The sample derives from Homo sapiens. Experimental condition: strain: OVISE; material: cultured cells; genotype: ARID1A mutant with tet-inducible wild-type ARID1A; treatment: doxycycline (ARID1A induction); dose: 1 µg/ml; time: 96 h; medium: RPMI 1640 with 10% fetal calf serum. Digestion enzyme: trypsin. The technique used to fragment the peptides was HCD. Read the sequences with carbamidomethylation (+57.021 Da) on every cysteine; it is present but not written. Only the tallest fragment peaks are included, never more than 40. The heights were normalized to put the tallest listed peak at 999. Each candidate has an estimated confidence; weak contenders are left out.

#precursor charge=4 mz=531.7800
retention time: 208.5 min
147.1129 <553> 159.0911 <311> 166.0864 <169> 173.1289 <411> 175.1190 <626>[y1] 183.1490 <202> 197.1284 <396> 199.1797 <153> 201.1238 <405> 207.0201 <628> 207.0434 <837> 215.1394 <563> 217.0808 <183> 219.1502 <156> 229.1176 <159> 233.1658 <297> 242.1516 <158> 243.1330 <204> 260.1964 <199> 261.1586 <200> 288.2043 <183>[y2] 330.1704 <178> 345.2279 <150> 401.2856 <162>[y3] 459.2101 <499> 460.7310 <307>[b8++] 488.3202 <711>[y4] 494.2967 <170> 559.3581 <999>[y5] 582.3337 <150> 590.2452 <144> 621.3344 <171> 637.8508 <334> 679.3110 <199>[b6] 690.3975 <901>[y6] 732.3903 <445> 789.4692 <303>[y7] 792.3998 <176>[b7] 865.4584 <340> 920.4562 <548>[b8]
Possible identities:
- VQHQDALQISDVVMASLLR via the M+1 peak, 0.85
Modified residues: none
Elemental formula: C91H155N27O29S
Calculated mass: 2122.1205 Da
Intensity explained: 37%
Bonds covered: 10 of 18
Species: Homo sapiens
Observed mass: 2123.091 Da (M+1 peak)
Order taken from the database: V1-A6, I9-V12